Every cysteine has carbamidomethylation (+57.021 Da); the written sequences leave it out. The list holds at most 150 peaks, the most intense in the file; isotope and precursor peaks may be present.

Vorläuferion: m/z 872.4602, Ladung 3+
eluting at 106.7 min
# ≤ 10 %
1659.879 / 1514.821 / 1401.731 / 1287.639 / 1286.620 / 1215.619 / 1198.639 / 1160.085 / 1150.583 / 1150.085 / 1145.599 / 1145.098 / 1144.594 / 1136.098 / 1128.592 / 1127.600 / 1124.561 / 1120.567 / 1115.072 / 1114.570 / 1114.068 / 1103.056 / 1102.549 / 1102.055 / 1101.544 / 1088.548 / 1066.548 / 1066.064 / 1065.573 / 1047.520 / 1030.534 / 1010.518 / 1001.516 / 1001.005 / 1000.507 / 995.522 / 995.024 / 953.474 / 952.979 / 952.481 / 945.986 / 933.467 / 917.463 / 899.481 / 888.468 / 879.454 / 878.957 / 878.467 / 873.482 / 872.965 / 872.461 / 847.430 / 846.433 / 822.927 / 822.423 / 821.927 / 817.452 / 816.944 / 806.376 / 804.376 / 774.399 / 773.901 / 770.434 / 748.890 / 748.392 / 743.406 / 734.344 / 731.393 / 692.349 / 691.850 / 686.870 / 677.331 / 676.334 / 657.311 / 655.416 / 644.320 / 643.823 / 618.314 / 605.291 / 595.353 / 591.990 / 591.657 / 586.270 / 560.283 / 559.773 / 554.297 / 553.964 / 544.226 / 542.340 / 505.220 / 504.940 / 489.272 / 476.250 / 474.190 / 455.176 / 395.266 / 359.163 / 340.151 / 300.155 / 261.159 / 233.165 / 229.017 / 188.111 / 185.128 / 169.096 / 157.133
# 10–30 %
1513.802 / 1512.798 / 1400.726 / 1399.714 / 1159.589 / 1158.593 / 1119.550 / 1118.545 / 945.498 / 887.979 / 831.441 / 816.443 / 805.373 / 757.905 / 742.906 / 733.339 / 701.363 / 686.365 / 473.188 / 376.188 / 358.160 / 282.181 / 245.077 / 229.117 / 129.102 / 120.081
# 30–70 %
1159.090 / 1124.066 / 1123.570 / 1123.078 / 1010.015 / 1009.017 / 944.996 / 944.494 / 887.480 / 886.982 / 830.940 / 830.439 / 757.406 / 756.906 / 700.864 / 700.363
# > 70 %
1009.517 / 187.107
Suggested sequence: KAFEEAEKNAPAIIFIDELDAIAP - 0.99
Monoisotopic mass: 2614.3530 Da; Intensity explained: 79%; Species: Homo sapiens
Ion assignments: y2 +AP (187.107) | b4 (476.250) | b5 +E (605.291) | b6 +A (676.334) | b7 +E (805.373) | b8 +K (933.467) | b9 +N (1047.520) | b10 +A (1118.545) | b10 2+ (559.773) | b12 2+ +PA (643.823) | b13 +I (1399.714) | b13 2+ (700.363) | b14 +I (1512.798) | b14 2+ (756.906) | b15 +F (1659.879) | b15 2+ (830.439) | b16 2+ +I (886.982) | b17 2+ +D (944.494) | b18 2+ +E (1009.017) | b20 2+ +LD (1123.078) | b21 2+ +A (1158.593) | y2-H2O (169.096) | y3-H2O (282.181) | y11-H2O (1198.639) | b13-NH3 2+ (691.850) | b14-NH3 2+ (748.392) | b15-NH3 2+ (821.927) | b16-NH3 2+ (878.467) | b18-NH3 2+ (1000.507) | b20-H2O 2+ (1114.068) | b20-NH3 2+ (1114.570) | b21-NH3 2+ (1150.085) | precursor 3+ (872.461) | internal AI-CO (157.133) | internal AI (185.128) | internal ID (229.117) | internal IF-CO (233.165) | internal DE (245.077) | internal IF (261.159) | internal LDA (300.155) | internal IDE-H2O (340.151) | internal IDE (358.160) | internal FID (376.188) | internal PAII (395.266) | internal DELD (473.188) | internal IFID (489.272) | internal PAIIFI (655.416) | immonium F (120.081) | y2 isotope (188.111) | internal IDE isotope (359.163) | internal DELD isotope (474.190) | b12 2+ isotope (644.320) | b13-NH3 2+ isotope (692.349) | b13 2+ isotope (700.864) | b13 2+ 2nd isotope (701.363) | b14-NH3 2+ isotope (748.890) | b14 2+ isotope (757.406) | b14 2+ 2nd isotope (757.905) | b7 isotope (806.376) | b15-NH3 2+ isotope (822.423) | b15-NH3 2+ 2nd isotope (822.927) | b15 2+ isotope (830.940) | b15 2+ 2nd isotope (831.441) | b16 2+ isotope (887.480) | b16 2+ 2nd isotope (887.979) | b17 2+ isotope (944.996) | b17 2+ 2nd isotope (945.498) | b18-NH3 2+ isotope (1001.005) | b18 2+ isotope (1009.517) | b18 2+ 2nd isotope (1010.015) | b18 2+ 3rd isotope (1010.518) | b20-NH3 2+ isotope (1115.072) | b10 isotope (1119.550) | b20 2+ isotope (1123.570) | b20 2+ 2nd isotope (1124.066) | b20 2+ 3rd isotope (1124.561) | b21-NH3 2+ isotope (1150.583) | b21 2+ isotope (1159.090) | b21 2+ 2nd isotope (1159.589) | b21 2+ 3rd isotope (1160.085) | b13 isotope (1400.726) | b13 2nd isotope (1401.731) | b14 isotope (1513.802)

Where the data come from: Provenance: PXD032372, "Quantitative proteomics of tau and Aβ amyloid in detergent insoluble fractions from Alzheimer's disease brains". Material from Homo sapiens was analysed. Cleaved with Lys-N. Acquisition: HCD on Orbitrap Eclipse.